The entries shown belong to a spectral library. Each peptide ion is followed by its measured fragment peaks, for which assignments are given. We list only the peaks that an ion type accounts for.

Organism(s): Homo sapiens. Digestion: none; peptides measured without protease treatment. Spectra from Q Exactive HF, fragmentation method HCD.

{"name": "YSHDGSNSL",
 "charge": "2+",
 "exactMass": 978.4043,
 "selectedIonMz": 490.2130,
 "peaks": {"86.097": [999, "immonium L/I"],"132.102": [470, "y(1)"],"136.076": [343, "immonium Y"],"219.134": [218, "y(2)"],"110.072": [182, "immonium H"],"87.056": [113, "immonium N"],"201.124": [104, "y(2)-H2O"],"761.284": [83, "b(7)"],"253.094": [75, "internal-HD"],"388.162": [58, "b(3)"],"88.040": [58, "immonium D"],"647.245": [54, "b(6)"],"223.108": [52, "a(2)"],"503.191": [51, "b(4)"],"225.098": [49, "internal-SH"],"370.151": [47, "b(3)-H2O"],"416.151": [46, "b(8)-NH3²⁺"]}}
Probability: 99%